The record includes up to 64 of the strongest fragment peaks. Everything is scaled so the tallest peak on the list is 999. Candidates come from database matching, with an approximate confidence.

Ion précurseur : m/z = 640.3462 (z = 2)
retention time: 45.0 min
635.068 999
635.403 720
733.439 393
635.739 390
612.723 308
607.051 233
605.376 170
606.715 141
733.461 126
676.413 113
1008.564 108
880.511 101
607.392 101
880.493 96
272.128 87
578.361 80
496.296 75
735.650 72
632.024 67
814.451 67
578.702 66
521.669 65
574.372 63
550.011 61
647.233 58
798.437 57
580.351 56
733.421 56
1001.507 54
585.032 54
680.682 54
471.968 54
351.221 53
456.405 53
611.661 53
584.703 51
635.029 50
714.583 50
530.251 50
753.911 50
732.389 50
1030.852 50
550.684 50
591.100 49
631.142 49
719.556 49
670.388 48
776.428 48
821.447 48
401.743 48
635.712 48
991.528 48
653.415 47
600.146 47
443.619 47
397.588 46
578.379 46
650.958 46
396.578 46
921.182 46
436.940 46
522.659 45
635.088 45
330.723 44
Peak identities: [(605.376, "y5"), (676.413, "y6 +A"), (733.439, "y7 +G"), (880.511, "y8 +F"), (1008.564, "y9 +Q"), (272.128, "b3 +DGV"), (1001.507, "b10"), (991.528, "y9-NH3")]
Candidate: DGVQFGAGIRFL
Probability: 99%
Modifications: none
Precursor error: +4.5 ppm
Protein's organism: Mus musculus

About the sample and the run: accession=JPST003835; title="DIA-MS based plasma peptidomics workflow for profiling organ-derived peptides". Derived from Mus musculus. Experimental condition: material: liver; extract: endogenous peptide extract. Enzyme: none (no digestion step). Measurements were performed with timsTOF HT as the instrument.